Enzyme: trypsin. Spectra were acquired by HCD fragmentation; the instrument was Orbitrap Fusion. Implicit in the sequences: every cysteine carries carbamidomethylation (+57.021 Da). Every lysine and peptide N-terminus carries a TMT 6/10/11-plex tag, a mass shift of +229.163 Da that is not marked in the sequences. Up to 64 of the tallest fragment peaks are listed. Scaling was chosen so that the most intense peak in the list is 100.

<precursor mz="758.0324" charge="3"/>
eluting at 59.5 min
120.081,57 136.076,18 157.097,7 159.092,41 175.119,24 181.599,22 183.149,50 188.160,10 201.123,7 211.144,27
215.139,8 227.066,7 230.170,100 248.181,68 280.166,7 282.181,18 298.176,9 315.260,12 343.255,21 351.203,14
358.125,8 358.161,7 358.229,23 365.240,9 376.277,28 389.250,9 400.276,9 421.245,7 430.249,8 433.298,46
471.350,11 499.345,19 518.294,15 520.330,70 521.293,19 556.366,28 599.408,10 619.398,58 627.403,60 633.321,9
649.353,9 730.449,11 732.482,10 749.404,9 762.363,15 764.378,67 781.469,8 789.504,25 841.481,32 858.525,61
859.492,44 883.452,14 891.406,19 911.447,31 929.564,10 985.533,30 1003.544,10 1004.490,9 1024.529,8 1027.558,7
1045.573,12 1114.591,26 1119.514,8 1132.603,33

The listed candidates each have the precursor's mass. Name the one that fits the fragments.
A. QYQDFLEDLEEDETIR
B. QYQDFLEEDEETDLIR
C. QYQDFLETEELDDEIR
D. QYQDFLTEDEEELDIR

The answer is QYQDFLEDLEEDETIR, option A. Matched b and y fragment ions: 14 for A, 8 for B, 8 for C and 7 for D.

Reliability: 99%
Marked peaks:
imm(F) 120.081
imm(Y) 136.076
y1 175.119
intact tag 230.170
LED internal 358.161
b1 358.229
y3 389.250
y4 518.294
b2 521.293
y5 633.321
b3 649.353
y6 762.363
b4 764.378
a5 883.452
y7 891.406
b5 911.447
y8 1004.490
b6 1024.529
y9 1119.514